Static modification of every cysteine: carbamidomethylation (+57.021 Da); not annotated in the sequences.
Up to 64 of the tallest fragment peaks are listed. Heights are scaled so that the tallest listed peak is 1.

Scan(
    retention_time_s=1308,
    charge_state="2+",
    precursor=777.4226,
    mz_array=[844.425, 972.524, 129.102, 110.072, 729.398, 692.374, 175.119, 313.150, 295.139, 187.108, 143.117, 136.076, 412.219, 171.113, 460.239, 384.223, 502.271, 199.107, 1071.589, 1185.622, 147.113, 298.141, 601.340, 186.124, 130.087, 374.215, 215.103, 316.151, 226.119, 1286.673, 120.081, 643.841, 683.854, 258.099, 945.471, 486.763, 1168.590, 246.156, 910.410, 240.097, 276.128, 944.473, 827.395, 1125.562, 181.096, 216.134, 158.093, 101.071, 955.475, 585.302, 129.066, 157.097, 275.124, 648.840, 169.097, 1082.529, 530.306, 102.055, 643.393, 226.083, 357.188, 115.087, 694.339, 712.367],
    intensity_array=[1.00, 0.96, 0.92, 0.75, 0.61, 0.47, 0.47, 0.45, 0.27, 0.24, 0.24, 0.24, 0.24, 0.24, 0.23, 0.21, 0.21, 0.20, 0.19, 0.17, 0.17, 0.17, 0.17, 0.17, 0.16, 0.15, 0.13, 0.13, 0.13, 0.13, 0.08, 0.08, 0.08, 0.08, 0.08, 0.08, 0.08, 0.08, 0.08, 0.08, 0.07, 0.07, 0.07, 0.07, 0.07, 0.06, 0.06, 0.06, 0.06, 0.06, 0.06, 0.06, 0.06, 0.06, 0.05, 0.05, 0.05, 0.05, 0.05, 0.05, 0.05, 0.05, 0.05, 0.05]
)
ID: GLPTNVKDQVQQAR, probability 99%
Modifications: none
Elemental formula: C65H112N22O22
Theoretical neutral mass: 1552.8322 Da
Precursor mass error: -1.0 ppm
Explained intensity: 58%
Bonds covered: 12 of 13
From protein: Perilipin-3 (PLIN3, O60664)
Residues: 350-363
Stretches of unproven order: G1-L2
Marked peaks:
101.07 Q immonium
143.12 a2
158.09 y1-17
171.11 b2
175.12 y1
181.10 int(PT-18)
199.11 int(PT)
246.16 y2
295.14 int(PTN-18)
313.15 int(PTN)
357.19 y3-17
374.22 y3
412.22 int(PTNV)
486.76 y8^2
502.27 y4
601.34 y5
643.84 y11^2
683.85 y12-17^2
692.37 y12^2
712.37 y6-17
729.40 y6
827.40 y7-17
844.43 y7
972.52 y8
1071.59 y9
1168.59 y10-17
1185.62 y10
1286.67 y11

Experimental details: Source organism: Homo sapiens. Experimental condition: material: primary fibroblasts; treatment: interleukin 1-beta; extract: cytoplasmic fraction; method: Q Exactive, data-dependent, label-free. The data were collected using HCD fragmentation.